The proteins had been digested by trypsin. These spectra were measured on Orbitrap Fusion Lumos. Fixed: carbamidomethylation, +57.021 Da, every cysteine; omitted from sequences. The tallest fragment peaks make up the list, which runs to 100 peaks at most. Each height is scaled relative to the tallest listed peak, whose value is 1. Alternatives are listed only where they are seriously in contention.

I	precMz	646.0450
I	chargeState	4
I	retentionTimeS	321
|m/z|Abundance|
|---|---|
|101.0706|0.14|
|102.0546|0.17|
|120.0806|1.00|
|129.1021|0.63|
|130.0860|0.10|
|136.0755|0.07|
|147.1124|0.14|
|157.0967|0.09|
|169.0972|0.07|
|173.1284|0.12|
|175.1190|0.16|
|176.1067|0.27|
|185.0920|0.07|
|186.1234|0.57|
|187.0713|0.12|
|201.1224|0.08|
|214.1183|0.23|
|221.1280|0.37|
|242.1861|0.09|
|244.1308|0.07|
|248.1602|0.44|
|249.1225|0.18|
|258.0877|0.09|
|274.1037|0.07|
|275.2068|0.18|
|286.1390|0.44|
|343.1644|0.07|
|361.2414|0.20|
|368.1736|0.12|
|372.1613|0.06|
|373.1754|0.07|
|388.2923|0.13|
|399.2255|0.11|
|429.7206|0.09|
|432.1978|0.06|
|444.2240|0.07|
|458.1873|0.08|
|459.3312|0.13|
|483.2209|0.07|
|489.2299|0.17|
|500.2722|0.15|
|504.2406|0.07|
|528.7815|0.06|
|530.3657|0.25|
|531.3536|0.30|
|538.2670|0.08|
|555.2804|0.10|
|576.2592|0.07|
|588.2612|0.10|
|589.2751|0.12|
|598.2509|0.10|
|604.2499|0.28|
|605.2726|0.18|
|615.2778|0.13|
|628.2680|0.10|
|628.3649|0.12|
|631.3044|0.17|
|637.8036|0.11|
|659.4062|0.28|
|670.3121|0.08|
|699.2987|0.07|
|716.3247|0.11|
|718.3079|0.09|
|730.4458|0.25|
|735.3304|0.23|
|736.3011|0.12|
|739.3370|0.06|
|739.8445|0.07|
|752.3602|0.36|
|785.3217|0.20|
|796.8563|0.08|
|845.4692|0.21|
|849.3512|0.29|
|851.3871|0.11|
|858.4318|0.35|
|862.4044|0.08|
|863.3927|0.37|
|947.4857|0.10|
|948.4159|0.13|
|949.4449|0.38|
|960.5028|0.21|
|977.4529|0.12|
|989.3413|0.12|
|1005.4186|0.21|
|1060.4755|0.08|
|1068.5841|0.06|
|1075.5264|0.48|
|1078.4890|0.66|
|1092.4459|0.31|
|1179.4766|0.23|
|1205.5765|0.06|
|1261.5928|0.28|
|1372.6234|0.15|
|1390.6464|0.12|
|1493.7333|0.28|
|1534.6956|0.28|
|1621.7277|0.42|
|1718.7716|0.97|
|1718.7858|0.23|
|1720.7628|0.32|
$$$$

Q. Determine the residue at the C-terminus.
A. Lysine, symbol K.

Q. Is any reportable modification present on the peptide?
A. Negative.

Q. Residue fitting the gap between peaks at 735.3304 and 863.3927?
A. Between the peaks lies a gap of 128.0623, matching glutamine (Q), for which the residue mass is 128.0586.

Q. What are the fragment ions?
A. y1 +K at 147.1124; y2 +K at 275.2068; y3 +L at 388.2923; y4 +A at 459.3312; y5 +A at 530.3657; y6 +E at 659.4062; y7 +A at 730.4458; y8 +D at 845.4692; y9 +D at 960.5028; y10 +D at 1075.5264; y10^2 at 538.2670; y12 +GE at 1261.5928; y12^2 at 631.3044; y13 +E at 1390.6464; y14^2 +S at 739.3370; y15 +G at 1534.6956; y16 +S at 1621.7277; y17 +P at 1718.7716; b2 +FT at 249.1225; b6 at 735.3304; b6^2 at 368.1736; b7 +Q at 863.3927; b7^2 at 432.1978; y1-H2O at 129.1021; y1-NH3 at 130.0860; y13-H2O at 1372.6234; y17-NH3^2 at 851.3871; b6-NH3 at 718.3079; a2 at 221.1280; internal GSE at 274.1037; internal PSGSE at 458.1873; imm(Q) at 101.0706; imm(E) at 102.0546; imm(F) at 120.0806; y14^2+i at 739.8445

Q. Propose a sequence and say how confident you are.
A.
1) FTDKDQQPSGSEGEDDDAEAALKK [99%]